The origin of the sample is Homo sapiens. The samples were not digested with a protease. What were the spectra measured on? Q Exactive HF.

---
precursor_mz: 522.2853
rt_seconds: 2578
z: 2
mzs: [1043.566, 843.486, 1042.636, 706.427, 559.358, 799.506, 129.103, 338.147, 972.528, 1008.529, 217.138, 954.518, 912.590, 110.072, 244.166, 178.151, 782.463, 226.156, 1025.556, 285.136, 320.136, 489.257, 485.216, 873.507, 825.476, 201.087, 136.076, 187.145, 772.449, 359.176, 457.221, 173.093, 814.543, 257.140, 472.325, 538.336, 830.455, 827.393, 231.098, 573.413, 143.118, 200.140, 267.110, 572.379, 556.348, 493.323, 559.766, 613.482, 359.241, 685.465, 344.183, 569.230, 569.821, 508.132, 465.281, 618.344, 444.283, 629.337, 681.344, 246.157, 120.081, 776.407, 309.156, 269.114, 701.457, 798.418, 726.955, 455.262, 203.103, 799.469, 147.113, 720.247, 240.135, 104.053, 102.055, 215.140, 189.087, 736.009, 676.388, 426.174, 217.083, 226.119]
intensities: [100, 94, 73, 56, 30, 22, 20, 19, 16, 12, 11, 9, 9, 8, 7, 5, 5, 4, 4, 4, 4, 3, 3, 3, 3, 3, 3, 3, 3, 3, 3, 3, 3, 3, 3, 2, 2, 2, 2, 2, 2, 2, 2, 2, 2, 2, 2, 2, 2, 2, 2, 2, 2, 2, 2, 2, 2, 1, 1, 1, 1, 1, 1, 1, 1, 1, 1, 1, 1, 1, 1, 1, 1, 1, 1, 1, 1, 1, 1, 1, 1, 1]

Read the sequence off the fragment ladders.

The 2+ precursor ion, m/z 522.2853, has neutral mass 1042.556 Da.

The y ions, taken from the C-terminus, build up from water plus a proton (19.018):
y2 246.157: +227.139 = a gap that fits A + R, or L/I + N, or Q + V (order open)
y3 359.241: +113.084 = L/I
y4 472.325: +113.084 = L/I
y5 559.358: +87.033 = S
y6 706.427: +147.069 = F
y7 843.486: +137.059 = H
y8 972.528: +129.042 = E
From the last y ion to the whole peptide (MH+): 71.04 = A

b series (read from the N-terminus; start 1.007, a proton):
b2 201.087: +200.080 = a gap that fits A + E, or C + P (order open)
b3 338.147: +137.060 = H
b4 485.216: +147.069 = F
b 798.418: +313.202 = a gap, not read here
b 954.518: +156.100 = R
Remaining mass between the last b ion and MH+ - H2O: 71.03 = A

Peptide matched to the spectrum: AEHFSIIRA, computed mass 1042.556 Da. Caveat: nothing in these steps tells L from I.

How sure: firm
Assignments: 102.06: E immonium, 110.07: H immonium, 120.08: F immonium, 173.09: a(2), 201.09: b(2), 246.16: y(2), 257.14: int(HF-CO), 267.11: int(EH), 285.14: int(HF), 320.14: b(3)-H2O, 338.15: b(3), 359.24: y(3), 457.22: a(4), 472.33: y(4), 485.22: b(4), 559.36: y(5), 706.43: y(6), 798.42: b(7), 825.48: y(7)-H2O, 843.49: y(7), 954.52: b(8), 972.53: y(8), 1043.57: precursor